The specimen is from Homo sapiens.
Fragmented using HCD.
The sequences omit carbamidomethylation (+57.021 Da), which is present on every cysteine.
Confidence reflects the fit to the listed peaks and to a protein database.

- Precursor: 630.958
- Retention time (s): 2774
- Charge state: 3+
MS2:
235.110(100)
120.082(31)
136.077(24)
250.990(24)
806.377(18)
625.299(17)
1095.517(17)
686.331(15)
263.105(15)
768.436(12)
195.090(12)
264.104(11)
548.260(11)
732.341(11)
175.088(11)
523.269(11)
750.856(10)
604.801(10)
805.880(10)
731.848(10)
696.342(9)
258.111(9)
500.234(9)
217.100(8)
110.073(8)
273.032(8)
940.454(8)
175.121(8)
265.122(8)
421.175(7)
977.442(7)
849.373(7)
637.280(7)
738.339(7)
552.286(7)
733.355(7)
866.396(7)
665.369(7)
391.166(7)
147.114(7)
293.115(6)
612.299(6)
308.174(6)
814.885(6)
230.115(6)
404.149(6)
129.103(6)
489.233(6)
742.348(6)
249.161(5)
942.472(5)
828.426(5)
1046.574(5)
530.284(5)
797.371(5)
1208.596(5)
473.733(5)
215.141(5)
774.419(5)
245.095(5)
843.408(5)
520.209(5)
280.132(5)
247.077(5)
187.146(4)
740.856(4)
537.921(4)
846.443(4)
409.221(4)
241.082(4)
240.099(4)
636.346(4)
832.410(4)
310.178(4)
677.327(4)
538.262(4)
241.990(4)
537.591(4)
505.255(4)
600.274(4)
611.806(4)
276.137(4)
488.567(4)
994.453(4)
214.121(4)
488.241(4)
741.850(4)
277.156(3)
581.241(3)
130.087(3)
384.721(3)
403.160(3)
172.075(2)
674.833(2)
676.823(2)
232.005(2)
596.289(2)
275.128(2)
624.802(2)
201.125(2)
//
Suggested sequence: DFQEYLTQQTHHVNM
Certainty: 0.99
PTMs: none
Molecular formula: C82H119N23O27S
Observed mass: 1889.852 Da
Marked peaks: immonium H (110.07), immonium F (120.08), immonium Y (136.08), int. LT-CO (187.15), int. VN (214.12), int. LT (215.14), int. TQ (230.12), a2 (235.11), int. QE-H2O (240.10), b2-H2O (245.10), y2-NH3 (247.08), int. YL-CO (249.16), int. QE (258.11), b2 (263.11), y2 (264.10), int. EY-CO (265.12), int. HH (275.13), int. FQ (276.14), int. YL (277.16), int. EY (293.12), b3 (391.17), int. QEY (421.18), int. HHVN (488.24), y4 (500.23), b4 (520.21), y9++ (548.26), y10-NH3++ (596.29), y10++ (604.80), y11-H2O++ (677.33), y11++ (686.33), y6 (738.34), y12-H2O++ (741.85), y12-NH3++ (742.35), y12++ (750.86), b13-NH3++ (805.88), y13-NH3++ (806.38), y13++ (814.89), y7-NH3 (849.37), y7 (866.40), y8-NH3 (977.44), y8 (994.45), y9 (1095.52), y10 (1208.60)